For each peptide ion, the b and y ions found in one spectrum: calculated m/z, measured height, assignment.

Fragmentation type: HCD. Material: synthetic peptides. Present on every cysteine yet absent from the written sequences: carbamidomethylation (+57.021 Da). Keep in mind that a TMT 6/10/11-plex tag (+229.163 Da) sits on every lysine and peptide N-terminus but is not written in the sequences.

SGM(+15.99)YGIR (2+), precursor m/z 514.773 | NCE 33
175.119(100) (y1+)
741.344(33) (b5+)
521.259(22) (b3+)
854.428(19) (b6+)
508.288(14) (y4+)
317.202(8) (b1+)
712.345(7) (y6+)
684.322(6) (b4+)
345.224(5) (y3+)
374.224(5) (b2+)

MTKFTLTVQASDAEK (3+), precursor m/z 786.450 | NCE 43
376.276(100) (y1+)
534.320(64) (b5++)
576.355(60) (y3+)
641.386(42) (b7++)
590.862(39) (b6++)
505.318(31) (y2+)
361.211(27) (b1+)
778.414(24) (y5+)
483.796(21) (b4++)
849.452(20) (y6+)
410.262(19) (b3++)
691.382(16) (y4+)
462.258(12) (b2+)
819.516(9) (b3+)
977.510(9) (y7+)
690.920(7) (b8++)
754.949(7) (b9++)
966.585(5) (b4+)
1076.578(5) (y8+)
1180.716(5) (b6+)

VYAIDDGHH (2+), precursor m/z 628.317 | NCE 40
156.077(100) (y1+)
563.339(34) (b3+)
329.239(28) (b1+)
492.302(24) (b2+)
906.477(21) (b6+)
963.498(15) (b7+)
791.450(13) (b5+)
676.423(9) (b4+)
293.136(3) (y2+)
350.157(3) (y3+)

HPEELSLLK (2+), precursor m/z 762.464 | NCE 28
367.229(100) (b1+)
1157.698(97) (y8+)
376.276(22) (y1+)
689.476(10) (y4+)
489.360(9) (y2+)
722.367(8) (b4+)
802.560(8) (y5+)
1148.651(6) (b8+)
593.324(5) (b3+)
835.451(5) (b5+)
931.603(5) (y6+)
602.444(4) (y3+)
1035.567(4) (b7+)
579.353(3) (y8++)

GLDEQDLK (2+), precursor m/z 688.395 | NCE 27
489.360(100) (y2+)
515.303(66) (b3+)
887.431(53) (b6+)
861.488(29) (y5+)
376.276(23) (y1+)
644.345(15) (b4+)
400.276(13) (b2+)
732.445(11) (y4+)
287.192(10) (b1+)
604.387(9) (y3+)
976.515(7) (y6+)
772.404(6) (b5+)
1000.515(6) (b7+)
1089.599(2) (y7+)

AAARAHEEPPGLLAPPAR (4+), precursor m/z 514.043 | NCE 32
715.391(100) (b12++)
658.849(92) (b11++)
440.262(73) (y4+)
511.299(35) (y5+)
220.634(24) (y4++)
533.286(20) (b8++)
771.933(17) (b13++)
343.209(15) (y3+)
624.383(15) (y6+)
388.210(14) (b9+++)
581.812(11) (b9++)
175.119(7) (y1+)
439.568(7) (b11+++)
807.452(5) (b14++)
1065.564(5) (b8+)
468.764(3) (b7++)
794.488(3) (y8+)
256.153(2) (y5++)
404.243(2) (b6++)
494.801(2) (y10++)
630.338(2) (b10++)
477.263(1) (b12+++)
603.339(1) (b16+++)
891.541(1) (y9+)